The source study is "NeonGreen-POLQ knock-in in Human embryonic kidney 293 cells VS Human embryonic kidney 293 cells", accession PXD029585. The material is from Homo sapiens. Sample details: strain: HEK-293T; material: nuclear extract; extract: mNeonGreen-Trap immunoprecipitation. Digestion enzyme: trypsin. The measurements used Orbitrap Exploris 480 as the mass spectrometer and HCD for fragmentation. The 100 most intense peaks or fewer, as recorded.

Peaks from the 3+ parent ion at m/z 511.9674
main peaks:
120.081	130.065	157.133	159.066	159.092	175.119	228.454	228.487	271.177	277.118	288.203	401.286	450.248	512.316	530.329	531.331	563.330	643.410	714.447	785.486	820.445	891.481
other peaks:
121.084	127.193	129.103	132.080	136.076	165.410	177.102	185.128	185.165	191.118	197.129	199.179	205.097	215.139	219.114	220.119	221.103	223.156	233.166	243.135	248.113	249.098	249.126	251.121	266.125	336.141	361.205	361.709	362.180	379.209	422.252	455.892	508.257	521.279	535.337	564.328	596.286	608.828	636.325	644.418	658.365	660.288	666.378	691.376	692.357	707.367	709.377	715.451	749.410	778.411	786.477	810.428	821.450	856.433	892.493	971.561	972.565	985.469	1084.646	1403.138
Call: AIQHLWAAIEIIR
Match confidence: 0.99
Precursor error: -1.5 ppm | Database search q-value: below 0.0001 | From protein: Zinc finger MYND domain-containing protein 11 (ZMYND11, Q15326) | Protein positions: 14-26 | Neutral mass: 1532.880 Da
Peaks accounted for: 157.133 is a_2; 159.092 is immonium W; 175.119 is y_1; 185.128 is b_2; 215.139 is int(IE-CO); 243.135 is int(IE); 266.125 is int(QH); 271.177 is y_2-NH3; 288.203 is y_2; 379.209 is int(IQH); 401.286 is y_3; 422.252 is a_4; 450.248 is b_4; 512.316 is y_4-H2O; 530.329 is y_4; 531.331 is y_4+i; 535.337 is a_5; 563.330 is b_5; 564.328 is b_5+i; 643.410 is y_5; 644.418 is y_5+i; 666.378 is y_11-H2O(2+); 714.447 is y_6; 715.451 is y_6+i; 749.410 is b_6; 785.486 is y_7; 820.445 is b_7; 821.450 is b_7+i; 891.481 is b_8; 971.561 is y_8; 972.565 is y_8+i; 1084.646 is y_9